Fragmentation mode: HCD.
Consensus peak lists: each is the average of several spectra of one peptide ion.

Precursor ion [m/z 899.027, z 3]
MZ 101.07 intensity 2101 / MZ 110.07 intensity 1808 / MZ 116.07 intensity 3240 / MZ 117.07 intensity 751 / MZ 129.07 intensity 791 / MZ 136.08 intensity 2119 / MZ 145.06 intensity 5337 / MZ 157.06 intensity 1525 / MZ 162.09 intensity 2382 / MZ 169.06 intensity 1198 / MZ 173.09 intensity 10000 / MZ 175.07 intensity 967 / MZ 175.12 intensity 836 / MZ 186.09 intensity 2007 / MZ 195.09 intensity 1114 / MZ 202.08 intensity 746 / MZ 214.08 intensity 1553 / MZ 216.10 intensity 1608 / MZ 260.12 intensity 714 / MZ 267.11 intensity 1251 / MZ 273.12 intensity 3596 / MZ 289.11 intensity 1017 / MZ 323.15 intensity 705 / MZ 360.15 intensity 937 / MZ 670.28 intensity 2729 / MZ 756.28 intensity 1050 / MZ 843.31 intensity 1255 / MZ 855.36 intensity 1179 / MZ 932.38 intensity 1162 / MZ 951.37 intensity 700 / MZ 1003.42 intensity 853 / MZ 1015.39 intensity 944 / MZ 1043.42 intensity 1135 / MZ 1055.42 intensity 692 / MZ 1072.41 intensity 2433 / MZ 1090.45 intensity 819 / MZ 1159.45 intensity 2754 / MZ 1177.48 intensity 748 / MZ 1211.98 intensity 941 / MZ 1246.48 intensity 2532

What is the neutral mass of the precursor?
The calculation (m/z − 1.00728) × 3 returns 2694.059 Da.

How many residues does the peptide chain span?
It has 28 residues.

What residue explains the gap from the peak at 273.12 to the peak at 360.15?
The residue matching the gap of 87.03 is serine (S), residue mass 87.03.

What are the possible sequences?
SGQSSYGQHGTGSSQSSGC[Carbamidomethyl]GQHESGSGP (high, 99%)

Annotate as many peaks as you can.
173.09 [y2], 145.06 [b2], 273.12 [b3], 116.07 [y1], 1159.45 [y12], 670.28 [y7], 1246.48 [y13], 1072.41 [y11], 136.08 [immonium Y], 101.07 [immonium Q], 186.09 [int GQ], 110.07 [immonium H], 216.10 [int QS], 157.06 [int SS-H2O], 267.11 [int HE], 855.36 [y9], 932.38 [b9], 1043.42 [y22^2], 195.09 [int HG], 289.11 [int SGSG], 175.07 [int SS], 1015.39 [y10], 1211.98 [y25^2], 360.15 [b4], 1090.45 [b11], 117.07 [a2], 202.08 [int GSG], 260.12 [y3], 323.15 [int GQH]

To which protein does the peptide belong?
Filaggrin-2 (FLG2, Q5D862), residues 1148 to 1175.

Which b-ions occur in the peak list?
b2, b3, b4, b9 and b11.